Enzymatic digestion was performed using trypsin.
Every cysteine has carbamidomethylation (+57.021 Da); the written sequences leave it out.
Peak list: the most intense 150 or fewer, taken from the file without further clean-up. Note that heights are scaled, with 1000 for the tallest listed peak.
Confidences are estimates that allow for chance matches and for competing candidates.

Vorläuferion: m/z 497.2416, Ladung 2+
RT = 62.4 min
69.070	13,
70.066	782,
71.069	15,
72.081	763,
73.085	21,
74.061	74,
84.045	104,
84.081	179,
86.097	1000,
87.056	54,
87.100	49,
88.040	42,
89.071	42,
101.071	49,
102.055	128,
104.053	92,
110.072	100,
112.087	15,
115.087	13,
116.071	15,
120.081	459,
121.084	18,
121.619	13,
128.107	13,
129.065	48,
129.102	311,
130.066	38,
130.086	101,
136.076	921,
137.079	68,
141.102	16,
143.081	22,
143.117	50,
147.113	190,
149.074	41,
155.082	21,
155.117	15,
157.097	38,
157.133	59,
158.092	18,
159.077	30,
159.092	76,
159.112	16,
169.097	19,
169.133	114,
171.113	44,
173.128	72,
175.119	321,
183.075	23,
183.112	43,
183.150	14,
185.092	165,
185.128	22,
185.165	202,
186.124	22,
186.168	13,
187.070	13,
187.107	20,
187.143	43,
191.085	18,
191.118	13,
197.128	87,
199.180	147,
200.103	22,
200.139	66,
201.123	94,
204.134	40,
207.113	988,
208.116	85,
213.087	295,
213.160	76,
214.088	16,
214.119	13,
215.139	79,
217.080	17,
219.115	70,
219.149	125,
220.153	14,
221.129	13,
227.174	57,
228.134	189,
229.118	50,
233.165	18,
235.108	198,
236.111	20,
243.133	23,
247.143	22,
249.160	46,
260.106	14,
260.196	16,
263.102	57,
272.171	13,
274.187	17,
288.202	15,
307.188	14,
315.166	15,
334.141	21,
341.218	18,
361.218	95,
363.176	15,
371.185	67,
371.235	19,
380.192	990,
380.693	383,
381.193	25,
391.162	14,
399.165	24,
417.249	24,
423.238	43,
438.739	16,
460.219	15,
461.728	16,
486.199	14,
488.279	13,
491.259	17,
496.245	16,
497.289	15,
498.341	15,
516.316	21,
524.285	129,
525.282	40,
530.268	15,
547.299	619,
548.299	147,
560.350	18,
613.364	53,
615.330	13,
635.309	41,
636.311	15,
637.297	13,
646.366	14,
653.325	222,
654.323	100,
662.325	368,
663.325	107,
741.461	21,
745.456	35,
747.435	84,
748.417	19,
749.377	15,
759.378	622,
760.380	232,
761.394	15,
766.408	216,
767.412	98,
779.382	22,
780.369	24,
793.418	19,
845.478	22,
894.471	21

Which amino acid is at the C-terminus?
Arginine, i.e. R.

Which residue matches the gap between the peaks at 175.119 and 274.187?
The gap is 99.068, which matches valine (V), residue mass 99.068.

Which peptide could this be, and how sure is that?
AYPDWSVR - near certain

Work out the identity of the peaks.
380.192 [y6^2], 207.113 [a2], 136.076 [imm. Y], 70.066 [imm. P], 72.081 [imm. V], 759.378 [y6], 547.299 [y4], 380.693 [y6^2 M+1], 662.325 [y5], 175.119 [y1], 213.087 [PD internal], 760.380 [y6 M+1], 235.108 [b2], 185.092 [PD-CO internal], 548.299 [y4 M+1], 663.325 [y5 M+1], 361.218 [y3], 208.116 [a2 M+1], 159.092 [imm. W], 137.079 [imm. Y M+1], 371.185 [y6-H2O^2], 88.040 [imm. D], 381.193 [y6^2 M+2], 399.165 [PDW internal], 73.085 [imm. V M+1], 187.107 [SV internal], 236.111 [b2 M+1], 169.097 [SV-H2O internal], 158.092 [y1-NH3], 274.187 [y2], 214.088 [PD internal M+1], 461.728 [y7^2], 159.112 [SV-CO internal], 112.087 [imm. R-NH3], 530.268 [y4-NH3], 71.069 [imm. P M+1], 486.199 [PDWS internal]
Probably co-isolated: AGVLETTFR, charge 2, m/z 497.27; its peaks: 129.065 [b2], 228.134 [b3], 341.218 [b4], 524.285 [y4], 653.325 [y5], 766.408 [y6]